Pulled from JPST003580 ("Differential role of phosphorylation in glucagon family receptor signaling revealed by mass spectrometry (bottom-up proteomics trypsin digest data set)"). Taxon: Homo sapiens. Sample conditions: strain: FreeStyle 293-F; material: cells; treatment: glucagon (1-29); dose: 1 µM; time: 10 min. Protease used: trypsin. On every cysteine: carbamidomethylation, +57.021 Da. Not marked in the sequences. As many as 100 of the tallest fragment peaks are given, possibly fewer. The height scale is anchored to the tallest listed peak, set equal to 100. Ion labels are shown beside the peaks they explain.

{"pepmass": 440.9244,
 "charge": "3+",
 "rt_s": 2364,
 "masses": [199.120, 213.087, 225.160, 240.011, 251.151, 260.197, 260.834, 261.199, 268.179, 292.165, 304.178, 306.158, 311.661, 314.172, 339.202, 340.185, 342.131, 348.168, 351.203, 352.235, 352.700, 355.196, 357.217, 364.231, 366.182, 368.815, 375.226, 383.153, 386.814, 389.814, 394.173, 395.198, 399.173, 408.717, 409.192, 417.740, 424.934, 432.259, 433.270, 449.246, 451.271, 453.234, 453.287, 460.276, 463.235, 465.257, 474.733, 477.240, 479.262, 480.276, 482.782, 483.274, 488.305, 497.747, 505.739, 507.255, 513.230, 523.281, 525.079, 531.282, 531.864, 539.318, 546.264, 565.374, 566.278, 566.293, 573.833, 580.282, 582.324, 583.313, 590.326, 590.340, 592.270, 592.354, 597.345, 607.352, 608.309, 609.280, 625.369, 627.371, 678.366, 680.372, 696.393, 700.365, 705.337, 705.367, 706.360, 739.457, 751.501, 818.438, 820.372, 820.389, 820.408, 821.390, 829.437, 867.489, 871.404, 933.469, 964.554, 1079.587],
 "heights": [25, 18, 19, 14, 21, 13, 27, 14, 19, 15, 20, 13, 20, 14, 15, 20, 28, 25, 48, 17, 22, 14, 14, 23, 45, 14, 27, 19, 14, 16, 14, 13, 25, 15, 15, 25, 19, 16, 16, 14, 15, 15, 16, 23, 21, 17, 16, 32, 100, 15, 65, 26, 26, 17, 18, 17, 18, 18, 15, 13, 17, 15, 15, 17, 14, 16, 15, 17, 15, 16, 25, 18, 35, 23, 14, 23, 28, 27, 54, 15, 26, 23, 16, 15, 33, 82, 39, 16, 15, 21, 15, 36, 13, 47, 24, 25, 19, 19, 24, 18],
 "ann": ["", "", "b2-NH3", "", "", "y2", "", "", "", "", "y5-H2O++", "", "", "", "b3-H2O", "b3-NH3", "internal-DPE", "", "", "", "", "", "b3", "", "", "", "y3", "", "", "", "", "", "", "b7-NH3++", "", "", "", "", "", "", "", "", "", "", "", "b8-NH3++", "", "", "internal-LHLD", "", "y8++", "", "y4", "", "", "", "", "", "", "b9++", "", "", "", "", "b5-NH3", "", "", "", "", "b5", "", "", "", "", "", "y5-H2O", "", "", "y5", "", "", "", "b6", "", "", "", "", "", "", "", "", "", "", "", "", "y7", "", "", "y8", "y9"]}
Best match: KLDPELHLDIK
Confidence in the match: 99%
Modified residues: none | Precursor mass error: +4.9 ppm | From protein: Interleukin enhancer-binding factor 2 (ILF2, Q12905) | Taxon: Homo sapiens | Neutral mass: 1319.751 Da